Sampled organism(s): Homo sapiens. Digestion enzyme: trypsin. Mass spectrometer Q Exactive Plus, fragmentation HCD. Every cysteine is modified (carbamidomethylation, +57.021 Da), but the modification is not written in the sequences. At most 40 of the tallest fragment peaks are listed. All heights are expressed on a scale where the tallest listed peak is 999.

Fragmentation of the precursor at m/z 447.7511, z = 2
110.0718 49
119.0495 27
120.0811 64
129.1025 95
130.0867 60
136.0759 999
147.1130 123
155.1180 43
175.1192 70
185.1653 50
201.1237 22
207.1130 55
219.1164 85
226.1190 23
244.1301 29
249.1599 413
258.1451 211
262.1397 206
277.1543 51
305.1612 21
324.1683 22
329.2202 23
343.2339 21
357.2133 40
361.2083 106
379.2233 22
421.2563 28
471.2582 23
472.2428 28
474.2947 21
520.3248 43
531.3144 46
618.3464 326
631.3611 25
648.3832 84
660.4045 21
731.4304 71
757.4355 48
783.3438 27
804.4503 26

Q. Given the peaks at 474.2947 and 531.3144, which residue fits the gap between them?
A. Spacing 57.0197 -> glycine (G), residue mass 57.0215.

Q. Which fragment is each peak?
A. 147.11 = y1 +K, 262.14 = y2 +D, 361.21 = y3 +V, 474.29 = y4 +L, 531.31 = y5 +G, 618.35 = y6 +S, 731.43 = y7 +L, 277.15 = b2 +YL, 129.10 = y1-H2O, 130.09 = y1-NH3, 244.13 = y2-H2O, 357.21 = y7-H2O^2+, 249.16 = a2, 201.12 = int. LS, 258.15 = int. LSG, 136.08 = Imm-Y

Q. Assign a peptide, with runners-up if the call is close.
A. YLSGLVDK, almost certain, 99%

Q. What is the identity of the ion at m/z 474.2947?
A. m/z: 474.2947 | Ion: y4 | Description: the last 4 residues (LVDK), charge 1+

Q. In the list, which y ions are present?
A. y1, y2, y3, y4, y5, y6 and y7.

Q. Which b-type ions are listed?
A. b2.